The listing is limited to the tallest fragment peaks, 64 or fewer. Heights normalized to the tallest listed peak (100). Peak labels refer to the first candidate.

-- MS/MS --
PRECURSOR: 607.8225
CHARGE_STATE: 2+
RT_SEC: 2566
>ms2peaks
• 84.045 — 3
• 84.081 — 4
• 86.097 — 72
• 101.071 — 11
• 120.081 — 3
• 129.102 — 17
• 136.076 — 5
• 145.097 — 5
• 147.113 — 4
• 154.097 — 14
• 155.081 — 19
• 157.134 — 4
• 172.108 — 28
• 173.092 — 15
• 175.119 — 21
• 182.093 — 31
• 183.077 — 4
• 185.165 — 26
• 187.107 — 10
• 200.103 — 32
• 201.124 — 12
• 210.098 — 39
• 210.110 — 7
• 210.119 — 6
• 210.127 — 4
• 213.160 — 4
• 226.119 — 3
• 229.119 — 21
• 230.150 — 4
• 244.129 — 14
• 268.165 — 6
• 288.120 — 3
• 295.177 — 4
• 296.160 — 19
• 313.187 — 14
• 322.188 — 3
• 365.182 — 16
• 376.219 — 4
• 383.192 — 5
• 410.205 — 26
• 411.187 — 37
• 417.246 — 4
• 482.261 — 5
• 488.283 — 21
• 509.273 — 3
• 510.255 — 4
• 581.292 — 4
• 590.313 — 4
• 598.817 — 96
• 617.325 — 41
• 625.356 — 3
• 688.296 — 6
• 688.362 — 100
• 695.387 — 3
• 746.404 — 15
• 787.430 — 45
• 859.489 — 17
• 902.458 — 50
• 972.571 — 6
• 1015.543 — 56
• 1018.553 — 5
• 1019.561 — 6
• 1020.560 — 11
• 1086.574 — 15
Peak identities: 84.045 immonium E-H2O, 86.097 immonium L/I, 101.071 a1, 172.108 a2, 175.119 y1, 182.093 b2-H2O, 183.077 b2-NH3, 200.103 b2, 201.124 internal LD-CO, 229.119 internal LD, 295.177 b3-H2O, 296.160 b3-NH3, 313.187 b3, 410.205 b4-H2O, 411.187 b4-NH3, 417.246 y3, 488.283 y4, 509.273 b5-H2O, 510.255 b5-NH3, 581.292 b6-NH3, 598.817 precursor-H2O 2+, 617.325 y5, 688.362 y6, 787.430 y7, 902.458 y8, 1015.543 y9, 1086.574 y10
Best match: QALDVAEALER (confidence 0.99)
Modifications: none | Error: +0.1 ppm | Cleavages seen: 9 of 10 | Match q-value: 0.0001 | Protein: Putative methyl-accepting chemotaxis protein sll0041 (sll0041, Q55445) | Taxon: Synechocystis sp. | Order taken from the database: L9-E10

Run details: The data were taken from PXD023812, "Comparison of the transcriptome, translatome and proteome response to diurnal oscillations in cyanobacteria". The sample material stems from Synechocystis sp. PCC 6803 substr. GT-I. Experimental condition: strain: PCC 6803 substrain GT-I; material: cells; medium: BG-11; setting: turbidostat photobioreactor, artificial day-night light regime, 7% CO2. Digestion: trypsin. MS/MS on Q Exactive HF, fragmentation by HCD.